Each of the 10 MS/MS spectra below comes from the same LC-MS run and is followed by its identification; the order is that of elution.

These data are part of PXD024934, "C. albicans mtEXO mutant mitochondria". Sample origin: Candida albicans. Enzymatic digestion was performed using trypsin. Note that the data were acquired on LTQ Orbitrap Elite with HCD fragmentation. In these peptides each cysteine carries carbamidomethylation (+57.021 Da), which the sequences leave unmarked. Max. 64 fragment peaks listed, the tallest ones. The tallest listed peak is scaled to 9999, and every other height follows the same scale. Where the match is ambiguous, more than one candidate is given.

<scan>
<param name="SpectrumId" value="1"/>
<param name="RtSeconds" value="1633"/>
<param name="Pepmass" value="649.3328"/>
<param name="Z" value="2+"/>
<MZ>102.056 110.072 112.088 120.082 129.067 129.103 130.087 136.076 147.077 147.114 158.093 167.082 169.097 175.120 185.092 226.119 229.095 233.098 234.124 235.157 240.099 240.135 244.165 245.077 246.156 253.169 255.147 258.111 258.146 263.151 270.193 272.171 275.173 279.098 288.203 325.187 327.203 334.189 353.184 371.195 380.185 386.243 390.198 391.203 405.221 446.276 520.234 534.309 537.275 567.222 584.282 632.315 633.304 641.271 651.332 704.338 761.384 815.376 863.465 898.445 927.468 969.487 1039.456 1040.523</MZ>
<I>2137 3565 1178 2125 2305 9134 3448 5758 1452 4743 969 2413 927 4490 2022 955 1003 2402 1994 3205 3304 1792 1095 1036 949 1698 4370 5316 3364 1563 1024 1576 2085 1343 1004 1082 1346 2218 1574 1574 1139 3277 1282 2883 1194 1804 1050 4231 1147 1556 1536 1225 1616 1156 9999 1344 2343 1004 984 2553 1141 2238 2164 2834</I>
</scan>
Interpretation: EQIIQGHTPM[Oxidation]K - 0.90
Monoisotopic mass: 1296.6496 Da | Observed mass: 1296.651 Da
Matched peaks:
- 129.103: y1-H2O
- 258.111: b2
- 147.114: y1
- 110.072: imm H
- 130.087: y1-NH3
- 240.099: b2-H2O
- 391.203: y3
- 102.056: a1
- 353.184: b3-H2O
- 371.195: b3
- 327.203: y3-CH4SO

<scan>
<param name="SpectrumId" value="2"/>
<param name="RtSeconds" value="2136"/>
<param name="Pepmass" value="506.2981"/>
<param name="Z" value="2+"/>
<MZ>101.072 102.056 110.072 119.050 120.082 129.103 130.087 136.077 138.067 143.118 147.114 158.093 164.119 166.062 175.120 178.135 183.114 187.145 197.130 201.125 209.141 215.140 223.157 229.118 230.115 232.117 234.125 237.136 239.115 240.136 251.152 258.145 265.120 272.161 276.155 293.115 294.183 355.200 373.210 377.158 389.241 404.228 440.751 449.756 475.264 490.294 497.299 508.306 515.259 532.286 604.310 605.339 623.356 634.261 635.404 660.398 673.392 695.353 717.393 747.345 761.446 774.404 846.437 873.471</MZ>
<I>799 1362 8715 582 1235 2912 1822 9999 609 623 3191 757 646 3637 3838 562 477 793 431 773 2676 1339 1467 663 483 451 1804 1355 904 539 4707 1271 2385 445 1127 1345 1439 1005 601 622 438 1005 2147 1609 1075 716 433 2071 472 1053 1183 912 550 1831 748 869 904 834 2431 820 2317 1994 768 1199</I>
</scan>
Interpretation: IHTGITIEK - 0.99
Monoisotopic mass: 1010.5760 Da | Observed mass: 1010.582 Da
Matched peaks:
- 110.072: imm H
- 251.152: b2
- 147.114: y1
- 129.103: y1-H2O
- 761.446: y7
- 440.751: y8-H2O++
- 130.087: y1-NH3
- 449.756: y8++
- 223.157: a2
- 102.056: imm E
- 237.136: y4-NH3++
- 258.145: y2-H2O
- 276.155: y2
- 605.339: b6-H2O
- 660.398: y6
- 490.294: y4
- 373.210: int(TGIT)
- 623.356: b6
- 272.161: int(TGI)
- 389.241: y3
Likely also present: YELEQATR/2 at m/z 505.25, with y1 175.120, b2 293.115, y4 475.264, y5 604.310, y6 717.393, y7 846.437

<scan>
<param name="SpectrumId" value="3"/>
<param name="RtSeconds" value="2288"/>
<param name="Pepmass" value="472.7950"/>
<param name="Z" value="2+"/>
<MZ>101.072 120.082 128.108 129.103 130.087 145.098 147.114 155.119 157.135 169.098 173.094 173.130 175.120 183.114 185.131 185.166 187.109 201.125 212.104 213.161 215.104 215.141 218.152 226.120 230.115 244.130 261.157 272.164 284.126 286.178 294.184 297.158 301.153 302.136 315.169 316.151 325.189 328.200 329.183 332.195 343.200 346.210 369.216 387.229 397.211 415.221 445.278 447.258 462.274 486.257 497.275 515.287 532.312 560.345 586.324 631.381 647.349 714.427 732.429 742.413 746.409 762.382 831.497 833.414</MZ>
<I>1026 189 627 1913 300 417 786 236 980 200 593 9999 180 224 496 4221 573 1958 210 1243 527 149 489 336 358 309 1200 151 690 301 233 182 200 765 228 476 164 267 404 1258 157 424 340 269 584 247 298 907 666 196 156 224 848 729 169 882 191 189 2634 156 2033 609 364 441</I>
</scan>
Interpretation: IVTALTQAK - 0.99
Monoisotopic mass: 943.5702 Da | Observed mass: 943.575 Da
Matched peaks:
- 185.166: a2
- 732.429: y7
- 201.125: y2-NH3
- 129.103: y1-H2O
- 213.161: b2
- 101.072: imm Q
- 447.258: y4
- 631.381: y6
- 147.114: y1
- 560.345: y5
- 218.152: y2
- 346.210: y3
- 329.183: y3-NH3
- 831.497: y8
- 286.178: int(TAL)
- 130.087: y1-NH3
- 328.200: y3-H2O
- 301.153: int(TQA)
- 325.189: int(LTQ-H2O)
- 343.200: int(LTQ)
- 272.164: y5-NH3++
Likely also present: TVDVSIANK/2 at m/z 473.77, with y2 261.157, b3 316.151, y3 332.195, b4 415.221, y4 445.278, y5 532.312, y7 746.409

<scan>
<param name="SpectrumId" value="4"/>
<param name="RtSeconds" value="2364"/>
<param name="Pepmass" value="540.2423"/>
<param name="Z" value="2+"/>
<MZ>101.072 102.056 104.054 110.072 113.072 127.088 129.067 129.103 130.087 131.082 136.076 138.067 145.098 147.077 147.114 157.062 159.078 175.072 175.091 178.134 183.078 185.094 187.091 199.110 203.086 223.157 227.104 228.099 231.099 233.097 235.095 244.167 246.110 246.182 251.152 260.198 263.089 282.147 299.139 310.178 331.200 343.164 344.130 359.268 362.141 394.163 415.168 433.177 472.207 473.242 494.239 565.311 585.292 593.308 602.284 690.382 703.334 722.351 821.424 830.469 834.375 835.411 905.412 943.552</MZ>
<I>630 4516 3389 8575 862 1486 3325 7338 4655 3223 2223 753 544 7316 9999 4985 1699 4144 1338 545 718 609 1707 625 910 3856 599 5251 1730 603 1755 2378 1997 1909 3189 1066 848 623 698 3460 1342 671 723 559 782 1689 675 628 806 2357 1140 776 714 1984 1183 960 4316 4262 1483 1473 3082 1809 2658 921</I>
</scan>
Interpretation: SSAMTEYYK - 0.99
Monoisotopic mass: 1078.4641 Da | Observed mass: 1078.470 Da
Matched peaks:
- 147.114: y1
- 129.103: y1-H2O
- 147.077: a2
- 228.099: b3-H2O
- 157.062: b2-H2O
- 130.087: y1-NH3
- 102.056: imm E
- 703.334: y5
- 175.072: b2
- 310.178: y2
- 104.054: imm M
- 131.082: int(SA-CO)
- 834.375: y6
- 905.412: y7
- 473.242: y3
- 136.076: imm Y
- 246.110: b3
- 231.099: int(TE)
- 159.078: int(SA)
- 394.163: int(TEY)
- 175.091: int(AM-CO)
- 602.284: y4
- 203.086: int(AM)
- 362.141: int(MTE)
- 344.130: int(MTE-H2O)
- 343.164: y5-H2O++
- 433.177: int(AMTE)
- 233.097: int(MT)
Likely also present: HLENVEIVK/2 at m/z 540.81, with y2 246.182, b2 251.152, y3 359.268, b4 494.239, b5 593.308, b6 722.351, y7 830.469, y8 943.552

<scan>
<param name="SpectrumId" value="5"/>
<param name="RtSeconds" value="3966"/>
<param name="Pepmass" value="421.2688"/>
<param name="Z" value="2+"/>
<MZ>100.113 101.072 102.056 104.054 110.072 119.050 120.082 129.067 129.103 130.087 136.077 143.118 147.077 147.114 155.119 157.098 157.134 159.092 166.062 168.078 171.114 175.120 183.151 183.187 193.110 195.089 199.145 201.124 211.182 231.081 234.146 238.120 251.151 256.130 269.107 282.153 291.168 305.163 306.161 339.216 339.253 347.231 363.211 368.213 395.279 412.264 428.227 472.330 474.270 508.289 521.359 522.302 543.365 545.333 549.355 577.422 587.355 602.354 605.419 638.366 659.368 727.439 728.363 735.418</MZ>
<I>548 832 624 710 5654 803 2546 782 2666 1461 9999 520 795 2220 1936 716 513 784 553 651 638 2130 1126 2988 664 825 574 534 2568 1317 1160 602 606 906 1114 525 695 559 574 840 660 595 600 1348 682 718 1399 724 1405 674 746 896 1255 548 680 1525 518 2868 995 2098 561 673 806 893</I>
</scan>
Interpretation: QGIAALIR - 0.90
Monoisotopic mass: 840.5181 Da | Observed mass: 840.523 Da
Matched peaks:
- 175.120: y1
- 543.365: y5
- 101.072: a1
- 472.330: y4
- 412.264: precursor-H2O++
- 168.078: b2-H2O

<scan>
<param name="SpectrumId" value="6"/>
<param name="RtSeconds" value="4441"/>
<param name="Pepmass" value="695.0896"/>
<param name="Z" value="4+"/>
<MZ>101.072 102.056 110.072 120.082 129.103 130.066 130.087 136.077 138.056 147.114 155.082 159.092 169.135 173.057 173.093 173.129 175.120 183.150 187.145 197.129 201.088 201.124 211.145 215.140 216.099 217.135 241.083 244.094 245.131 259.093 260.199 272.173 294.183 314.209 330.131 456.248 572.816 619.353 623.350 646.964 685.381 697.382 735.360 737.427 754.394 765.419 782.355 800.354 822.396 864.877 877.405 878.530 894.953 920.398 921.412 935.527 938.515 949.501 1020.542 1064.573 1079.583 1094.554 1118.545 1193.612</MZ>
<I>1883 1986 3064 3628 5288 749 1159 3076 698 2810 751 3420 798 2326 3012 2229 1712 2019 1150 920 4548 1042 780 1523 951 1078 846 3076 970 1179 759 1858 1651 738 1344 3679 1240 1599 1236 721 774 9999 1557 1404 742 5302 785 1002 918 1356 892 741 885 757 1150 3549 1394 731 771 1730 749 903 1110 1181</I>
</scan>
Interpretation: DGAM[Oxidation]TVNGNLGSHPNYLASDKPVEFK - 0.90
Monoisotopic mass: 2776.3126 Da | Observed mass: 2776.329 Da
Matched peaks:
- 129.103: y1-H2O
- 120.082: imm F
- 136.077: imm Y
- 244.094: b3
- 110.072: imm H
- 147.114: y1
- 173.057: b2
- 102.056: imm E
- 294.183: y2
- 619.353: y5
- 130.087: y1-NH3
- 216.099: a3
- 894.953: y16++
- 1020.542: y9
- 754.394: y13++
- 949.501: y8

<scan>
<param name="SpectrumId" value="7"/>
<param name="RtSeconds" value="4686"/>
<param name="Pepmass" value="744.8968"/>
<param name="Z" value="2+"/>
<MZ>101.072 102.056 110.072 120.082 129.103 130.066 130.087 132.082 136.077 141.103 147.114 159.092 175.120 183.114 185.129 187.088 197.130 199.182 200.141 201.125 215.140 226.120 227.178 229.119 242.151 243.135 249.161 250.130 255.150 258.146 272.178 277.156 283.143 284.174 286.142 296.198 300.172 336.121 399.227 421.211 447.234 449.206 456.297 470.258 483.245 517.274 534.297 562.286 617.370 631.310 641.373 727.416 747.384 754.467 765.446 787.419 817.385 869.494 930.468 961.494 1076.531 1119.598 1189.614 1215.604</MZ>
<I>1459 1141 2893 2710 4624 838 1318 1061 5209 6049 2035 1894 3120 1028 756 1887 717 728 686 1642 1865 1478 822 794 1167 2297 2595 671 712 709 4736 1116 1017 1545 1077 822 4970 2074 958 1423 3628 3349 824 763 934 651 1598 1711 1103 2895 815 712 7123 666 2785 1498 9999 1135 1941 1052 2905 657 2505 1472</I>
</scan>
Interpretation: LWIDSEQGQATIK - 0.90
Monoisotopic mass: 1487.7620 Da | Observed mass: 1487.779 Da
Matched peaks:
- 300.172: b2
- 272.178: a2
- 129.103: y1-H2O
- 1076.531: y10
- 1189.614: y11
- 147.114: y1
- 159.092: imm W
- 101.072: imm Q
- 130.087: y1-NH3
- 102.056: imm E
- 617.370: y6
- 961.494: y9
- 727.416: y7-H2O

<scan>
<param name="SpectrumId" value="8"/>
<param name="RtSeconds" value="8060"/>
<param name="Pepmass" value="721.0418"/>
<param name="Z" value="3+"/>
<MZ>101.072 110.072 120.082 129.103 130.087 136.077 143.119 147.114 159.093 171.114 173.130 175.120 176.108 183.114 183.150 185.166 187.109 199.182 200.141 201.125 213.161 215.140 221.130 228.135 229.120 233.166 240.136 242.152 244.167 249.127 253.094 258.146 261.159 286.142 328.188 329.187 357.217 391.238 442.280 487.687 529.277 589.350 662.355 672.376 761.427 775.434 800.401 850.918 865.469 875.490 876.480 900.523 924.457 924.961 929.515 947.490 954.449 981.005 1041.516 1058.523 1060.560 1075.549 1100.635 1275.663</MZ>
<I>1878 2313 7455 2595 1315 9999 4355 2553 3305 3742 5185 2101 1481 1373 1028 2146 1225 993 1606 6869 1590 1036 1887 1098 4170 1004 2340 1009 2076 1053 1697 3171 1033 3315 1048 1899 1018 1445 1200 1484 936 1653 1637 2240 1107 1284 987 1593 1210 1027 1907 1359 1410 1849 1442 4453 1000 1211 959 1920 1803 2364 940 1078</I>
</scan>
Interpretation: TVIFTSWGPEWRPFGQPR - 0.90
Monoisotopic mass: 2160.0905 Da | Observed mass: 2160.104 Da
Matched peaks:
- 120.082: imm F
- 201.125: b2
- 173.130: a2
- 159.093: imm W
- 175.120: y1
- 101.072: imm Q
- 924.961: y15++ isotope
- 850.918: y14++
- 924.457: y15++
- 183.114: b2-H2O
- 981.005: y16++
- 800.401: y13++

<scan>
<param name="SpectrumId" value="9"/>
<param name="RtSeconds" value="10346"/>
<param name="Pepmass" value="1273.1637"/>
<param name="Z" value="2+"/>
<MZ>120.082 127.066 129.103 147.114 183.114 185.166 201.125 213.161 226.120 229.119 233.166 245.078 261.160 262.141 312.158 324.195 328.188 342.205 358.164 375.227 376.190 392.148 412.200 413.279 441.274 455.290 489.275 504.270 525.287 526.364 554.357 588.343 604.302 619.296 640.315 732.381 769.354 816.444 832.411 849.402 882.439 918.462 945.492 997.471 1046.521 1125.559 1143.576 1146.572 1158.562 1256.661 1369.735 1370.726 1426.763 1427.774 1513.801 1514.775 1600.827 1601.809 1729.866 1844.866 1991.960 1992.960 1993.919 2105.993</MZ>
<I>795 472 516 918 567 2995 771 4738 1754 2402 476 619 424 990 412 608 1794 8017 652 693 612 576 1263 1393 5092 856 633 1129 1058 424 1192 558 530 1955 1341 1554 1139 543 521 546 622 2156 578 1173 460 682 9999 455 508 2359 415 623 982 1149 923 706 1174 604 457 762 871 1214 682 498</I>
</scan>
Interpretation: IVEVIFDESSGLLPQWLDELDK - 0.99
Monoisotopic mass: 2544.2999 Da | Observed mass: 2544.313 Da
Matched peaks:
- 1143.576: y9
- 342.205: b3
- 441.274: b4
- 213.161: b2
- 185.166: a2
- 229.119: int(VE)
- 1256.661: y10
- 918.462: y7
- 619.296: y5
- 328.188: int(VEV)
- 226.120: int(PQ)
- 732.381: y6
- 413.279: a4
- 640.315: int(PQWLD)
- 412.200: int(PQW)
- 1992.960: y17 isotope
- 554.357: b5
- 1600.827: y14
- 1427.774: y12 isotope
- 769.354: int(PQWLDE)
- 504.270: y4
- 525.287: int(LPQW)
- 262.141: y2
- 1426.763: y12
- 1513.801: y13
- 147.114: y1
- 1991.960: y17
- 120.082: imm F
- 201.125: int(VE-CO)
- 375.227: y3
- 1125.559: y9-H2O
- 358.164: int(LDE)
- 489.275: int(EVIF)
- 245.078: int(DE)
- 376.190: int(IFD)
- 324.195: b3-H2O
- 945.492: b8
- 392.148: int(FDE)
- 816.444: b7
- 129.103: y1-H2O
- 1158.562: b11-H2O
- 233.166: int(IF-CO)
- 1046.521: y8
- 1729.866: y15
- 261.160: int(IF)
- 526.364: a5
- 1369.735: y11

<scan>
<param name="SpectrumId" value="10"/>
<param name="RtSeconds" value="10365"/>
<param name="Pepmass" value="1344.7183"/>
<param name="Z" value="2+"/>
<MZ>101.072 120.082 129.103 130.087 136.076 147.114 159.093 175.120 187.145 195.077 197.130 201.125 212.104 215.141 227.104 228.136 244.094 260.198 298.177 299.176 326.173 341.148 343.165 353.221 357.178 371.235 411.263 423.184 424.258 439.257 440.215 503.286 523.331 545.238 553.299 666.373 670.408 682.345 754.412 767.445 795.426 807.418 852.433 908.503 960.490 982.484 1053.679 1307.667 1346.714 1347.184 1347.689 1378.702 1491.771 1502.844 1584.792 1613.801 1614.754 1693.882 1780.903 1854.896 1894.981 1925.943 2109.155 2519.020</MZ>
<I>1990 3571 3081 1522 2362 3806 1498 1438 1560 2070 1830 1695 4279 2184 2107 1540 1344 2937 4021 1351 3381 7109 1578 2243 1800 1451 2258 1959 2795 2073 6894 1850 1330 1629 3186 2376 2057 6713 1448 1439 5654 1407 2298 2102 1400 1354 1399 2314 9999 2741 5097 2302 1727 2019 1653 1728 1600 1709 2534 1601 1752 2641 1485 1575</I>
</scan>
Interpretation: NPEVIELLSTTIANLVEGEFMQLK - 0.99
Monoisotopic mass: 2687.4092 Da | Observed mass: 2687.422 Da
Matched peaks:
- 341.148: b3
- 440.215: b4
- 682.345: b6
- 795.426: b7
- 212.104: b2
- 147.114: y1
- 120.082: imm F
- 326.173: int(PEV)
- 553.299: b5
- 129.103: y1-H2O
- 260.198: y2
- 1780.903: y16
- 666.373: y5
- 1307.667: y11
- 1378.702: y12
- 852.433: y7
- 215.141: int(TI)
- 227.104: int(PE)
- 908.503: b8
- 439.257: int(PEVI)
- 195.077: b2-NH3
- 101.072: imm Q
- 423.184: b4-NH3
- 197.130: int(TI-H2O)
- 1491.771: y13
- 1693.882: y15
- 201.125: int(LS)
- 187.145: int(TI-CO)
- 228.136: int(NL)
- 130.087: y1-NH3
- 371.235: y3-NH3